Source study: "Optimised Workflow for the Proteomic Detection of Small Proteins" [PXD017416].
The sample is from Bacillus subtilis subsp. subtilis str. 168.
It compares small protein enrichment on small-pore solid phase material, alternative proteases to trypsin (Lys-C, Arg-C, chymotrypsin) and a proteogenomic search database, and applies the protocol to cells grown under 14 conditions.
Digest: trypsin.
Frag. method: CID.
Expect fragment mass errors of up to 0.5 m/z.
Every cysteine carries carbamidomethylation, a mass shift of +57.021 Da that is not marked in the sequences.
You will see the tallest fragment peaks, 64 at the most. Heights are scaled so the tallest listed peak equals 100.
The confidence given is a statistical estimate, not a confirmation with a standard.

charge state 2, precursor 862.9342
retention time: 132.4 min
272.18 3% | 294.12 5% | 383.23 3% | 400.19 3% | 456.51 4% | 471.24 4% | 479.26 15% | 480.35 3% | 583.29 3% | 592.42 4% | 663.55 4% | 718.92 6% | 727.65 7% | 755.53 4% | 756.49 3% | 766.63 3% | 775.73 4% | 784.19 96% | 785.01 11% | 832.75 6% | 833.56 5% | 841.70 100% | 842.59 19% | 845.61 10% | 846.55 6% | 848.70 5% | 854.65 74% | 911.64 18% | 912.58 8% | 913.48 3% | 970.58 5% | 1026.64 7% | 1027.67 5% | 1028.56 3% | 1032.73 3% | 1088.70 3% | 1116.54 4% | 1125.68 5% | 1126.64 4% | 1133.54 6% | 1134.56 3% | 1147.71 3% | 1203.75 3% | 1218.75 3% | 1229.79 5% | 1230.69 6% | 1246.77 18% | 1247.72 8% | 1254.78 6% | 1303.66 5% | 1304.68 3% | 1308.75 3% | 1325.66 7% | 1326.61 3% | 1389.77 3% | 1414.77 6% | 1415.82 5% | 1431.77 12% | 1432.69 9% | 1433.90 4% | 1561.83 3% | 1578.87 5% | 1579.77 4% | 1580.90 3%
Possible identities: {"(carb)-DIQAEVDRYIGQFK": "fairly high"}
Modified residues: carbamylation on the N-terminus; Molecular formula: C76H117N21O25; Calculated mass: 1723.8529 Da; Mass error: +0.5 ppm; Backbone bonds with an ion: 13 of 13; From protein: Uncharacterized protein YpjD (ypjD, P42979); Position in protein: 8-21; Neutral mass: 1723.854 Da; Order not shown by the fragments: none
Fragment ions:
m/z 294.12: y2 +FK
m/z 479.26: y4 +GQ
m/z 592.42: y5 +I
m/z 755.53: y6 +Y
m/z 911.64: y7 +R
m/z 456.51: y7 2+
m/z 1026.64: y8 +D
m/z 1125.68: y9 +V
m/z 1254.78: y10 +E
m/z 1325.66: y11 +A
m/z 663.55: y11 2+
m/z 727.65: y12 2+ +Q
m/z 784.19: y13 2+ +I
m/z 272.18: b2 +(carb)-DI
m/z 400.19: b3 +Q
m/z 471.24: b4 +A
m/z 970.58: b8
m/z 1133.54: b9 +Y
m/z 1246.77: b10 +I
m/z 1303.66: b11 +G
m/z 1431.77: b12 +Q
m/z 1578.87: b13 +F
m/z 1308.75: y11-NH3
m/z 383.23: b3-NH3
m/z 583.29: b5-NH3
m/z 1116.54: b9-NH3
m/z 1229.79: b10-NH3
m/z 1414.77: b12-NH3
m/z 1561.83: b13-NH3
m/z 1218.75: a10
m/z 480.35: y4 13C
m/z 912.58: y7 13C
m/z 1027.67: y8 13C
m/z 1126.64: y9 13C
m/z 1134.56: b9 13C
m/z 1247.72: b10 13C
m/z 1304.68: b11 13C
m/z 1326.61: y11 13C
m/z 1415.82: b12-NH3 13C
m/z 1432.69: b12 13C
m/z 1579.77: b13 13C